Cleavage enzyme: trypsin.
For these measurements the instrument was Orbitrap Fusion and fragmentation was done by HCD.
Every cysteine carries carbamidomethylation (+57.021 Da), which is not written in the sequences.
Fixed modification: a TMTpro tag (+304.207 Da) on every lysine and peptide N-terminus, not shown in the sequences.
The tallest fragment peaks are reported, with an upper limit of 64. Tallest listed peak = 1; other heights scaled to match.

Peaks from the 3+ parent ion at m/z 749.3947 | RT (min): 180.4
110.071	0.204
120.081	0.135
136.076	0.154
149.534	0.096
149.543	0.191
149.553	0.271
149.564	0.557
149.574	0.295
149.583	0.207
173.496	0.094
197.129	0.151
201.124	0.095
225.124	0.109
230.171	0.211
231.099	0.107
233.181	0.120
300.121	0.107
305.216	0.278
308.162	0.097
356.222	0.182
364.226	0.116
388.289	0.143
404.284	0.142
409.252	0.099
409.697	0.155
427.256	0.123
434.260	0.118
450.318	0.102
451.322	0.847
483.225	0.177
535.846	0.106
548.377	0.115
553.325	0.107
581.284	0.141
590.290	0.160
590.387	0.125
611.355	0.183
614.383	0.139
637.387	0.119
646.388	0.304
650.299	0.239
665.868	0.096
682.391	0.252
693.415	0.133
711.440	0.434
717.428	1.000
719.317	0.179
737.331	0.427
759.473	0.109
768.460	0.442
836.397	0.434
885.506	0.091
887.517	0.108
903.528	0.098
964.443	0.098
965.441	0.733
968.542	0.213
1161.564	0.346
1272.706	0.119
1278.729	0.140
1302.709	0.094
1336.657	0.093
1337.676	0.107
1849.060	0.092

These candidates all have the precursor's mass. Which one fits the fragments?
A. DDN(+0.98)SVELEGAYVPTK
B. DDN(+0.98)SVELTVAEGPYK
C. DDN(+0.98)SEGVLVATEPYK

The peptide is DDN(+0.98)SVELTVAEGPYK (B). Totals of matched b and y ions: 5 for A, 10 for B and 6 for C.

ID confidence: highly likely, 95%
Explained peaks:
ion	m/z
imm. Y	136.08
tag ion	305.22
y3++	356.22
y1+	451.32
y2+	614.38
b3+	650.30
y3+	711.44
b4-H2O+	719.32
b4+	737.33
y4+	768.46
b5+	836.40
b6+	965.44
y6+	968.54
b8-H2O+	1161.56